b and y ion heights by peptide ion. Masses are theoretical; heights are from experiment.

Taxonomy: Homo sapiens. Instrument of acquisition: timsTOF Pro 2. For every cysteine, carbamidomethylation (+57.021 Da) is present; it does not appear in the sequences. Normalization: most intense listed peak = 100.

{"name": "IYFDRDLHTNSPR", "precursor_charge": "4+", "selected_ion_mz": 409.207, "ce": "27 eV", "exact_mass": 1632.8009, "mass": [356.18, 412.72, 473.25, 574.29, 638.31, 679.33, 711.35, 810.38, 939.46], "y": [87, 84, 97, 95, 24, 100, 70, 59, 43], "ion": ["y6++", "y7++", "y4", "y5", "b10++", "y11++", "y6", "b6", "y8"]}

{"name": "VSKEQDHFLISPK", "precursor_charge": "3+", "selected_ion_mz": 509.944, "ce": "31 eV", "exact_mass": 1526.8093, "mass": [244.17, 331.20, 412.70, 421.25, 444.25, 444.28, 478.76, 486.23, 542.79, 557.37, 599.32, 607.31, 671.36, 687.33, 704.43, 714.88, 824.39, 841.49, 956.52, 1084.54, 1084.58, 1197.63, 1213.62, 1284.66], "y": [87, 51, 18, 100, 39, 14, 23, 59, 15, 43, 34, 31, 78, 4, 17, 40, 16, 28, 34, 4, 23, 25, 4, 8], "ion": ["y2", "y3", "b7++", "y7++", "b4", "y4", "y8++", "b8++", "y9++", "y5", "b10++", "y10++", "y11++", "b6", "y6", "y12++", "b7", "y7", "y8", "b9", "y9", "b10", "y10", "b11"]}

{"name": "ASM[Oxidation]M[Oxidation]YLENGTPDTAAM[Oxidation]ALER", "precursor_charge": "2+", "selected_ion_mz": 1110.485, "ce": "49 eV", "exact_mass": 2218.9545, "mass": [306.11, 417.25, 488.28, 616.21, 635.32, 706.36, 729.29, 777.39, 858.34, 993.47, 1029.40, 1090.52, 1191.57], "y": [42, 100, 66, 43, 29, 37, 9, 50, 65, 8, 49, 60, 36], "ion": ["b3", "y3", "y4", "b5", "y5", "y6", "b6", "y7", "b7", "y9", "b9", "y10", "y11"]}